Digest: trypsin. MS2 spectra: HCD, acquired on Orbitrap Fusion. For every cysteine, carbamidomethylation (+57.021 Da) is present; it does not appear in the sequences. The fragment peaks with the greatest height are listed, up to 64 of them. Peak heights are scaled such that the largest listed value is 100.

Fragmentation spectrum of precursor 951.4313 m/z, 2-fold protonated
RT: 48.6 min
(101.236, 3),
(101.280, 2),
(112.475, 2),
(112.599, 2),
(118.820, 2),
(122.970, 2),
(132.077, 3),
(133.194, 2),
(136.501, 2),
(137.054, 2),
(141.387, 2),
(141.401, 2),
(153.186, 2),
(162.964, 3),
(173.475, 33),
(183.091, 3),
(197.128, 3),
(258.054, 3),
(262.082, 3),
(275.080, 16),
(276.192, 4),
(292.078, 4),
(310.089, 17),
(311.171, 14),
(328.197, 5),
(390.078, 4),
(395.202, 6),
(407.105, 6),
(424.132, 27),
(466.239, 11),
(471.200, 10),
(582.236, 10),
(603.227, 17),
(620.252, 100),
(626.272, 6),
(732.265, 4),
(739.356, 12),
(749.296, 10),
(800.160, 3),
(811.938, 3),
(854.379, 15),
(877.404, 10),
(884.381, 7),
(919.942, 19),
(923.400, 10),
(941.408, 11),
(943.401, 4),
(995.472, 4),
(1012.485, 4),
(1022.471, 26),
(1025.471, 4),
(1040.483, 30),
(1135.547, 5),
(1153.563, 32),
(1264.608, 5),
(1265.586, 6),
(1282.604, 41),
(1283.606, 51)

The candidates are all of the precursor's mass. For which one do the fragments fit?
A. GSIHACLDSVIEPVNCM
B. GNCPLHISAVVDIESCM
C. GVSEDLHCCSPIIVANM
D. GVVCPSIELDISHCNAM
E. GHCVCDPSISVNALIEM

Answer: A (GSIHACLDSVIEPVNCM). Matched b and y ions: 13 for A, 1 for B, 0 for C, 0 for D and 0 for E.

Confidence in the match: 99%
Fragment assignments: 197.128 internal PV, 275.080 internal NC, 292.078 y2-H2O, 310.089 y2, 311.171 internal PVN, 395.202 b4, 407.105 y3-NH3, 424.132 y3, 466.239 b5, 471.200 internal PVNC, 603.227 y5-NH3, 620.252 y5, 626.272 b6, 732.265 y6-NH3, 739.356 b7, 749.296 y6, 854.379 b8, 923.400 b9-H2O, 941.408 b9, 1012.485 a10, 1022.471 b10-H2O, 1040.483 b10, 1135.547 b11-H2O, 1153.563 b11, 1264.608 b12-H2O, 1282.604 b12, 1283.606 b12 iso1